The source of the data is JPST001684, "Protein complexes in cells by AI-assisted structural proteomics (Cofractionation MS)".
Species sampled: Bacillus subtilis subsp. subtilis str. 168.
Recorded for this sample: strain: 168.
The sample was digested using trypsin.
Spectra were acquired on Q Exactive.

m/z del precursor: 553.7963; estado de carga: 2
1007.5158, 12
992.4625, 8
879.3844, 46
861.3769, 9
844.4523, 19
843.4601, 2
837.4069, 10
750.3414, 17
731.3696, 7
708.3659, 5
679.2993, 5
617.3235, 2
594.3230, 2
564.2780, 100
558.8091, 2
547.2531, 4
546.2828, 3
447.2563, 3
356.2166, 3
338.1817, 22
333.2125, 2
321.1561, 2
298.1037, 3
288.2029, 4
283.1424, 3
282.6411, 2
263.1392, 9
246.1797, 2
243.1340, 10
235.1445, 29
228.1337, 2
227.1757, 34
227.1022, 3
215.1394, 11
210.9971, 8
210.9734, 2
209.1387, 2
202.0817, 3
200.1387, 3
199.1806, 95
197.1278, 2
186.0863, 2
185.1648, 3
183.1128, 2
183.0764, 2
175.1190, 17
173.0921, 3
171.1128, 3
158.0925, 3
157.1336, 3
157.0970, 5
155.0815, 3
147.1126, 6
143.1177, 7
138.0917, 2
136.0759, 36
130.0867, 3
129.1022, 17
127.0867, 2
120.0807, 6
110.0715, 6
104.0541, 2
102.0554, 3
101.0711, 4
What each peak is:
  147.11 y1 +K
  246.18 y2 +V
  333.21 y3 +S
  447.26 y4 +N
  594.32 y5 +F
  708.37 y6 +N
  837.41 y7 +E
  1007.52 y9 +GL
  157.10 b2 +VG
  130.09 y1-NH3
  129.10 a2
  102.06 E immonium
  120.08 F immonium
Best hit: VGLENFNSVK
Estimated confidence: 0.90
Mods: none; Molecular formula: C49H79N13O16; Calculated mass: 1105.5768 Da; Bonds covered: 9 of 9; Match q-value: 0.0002; Taxon: Bacillus subtilis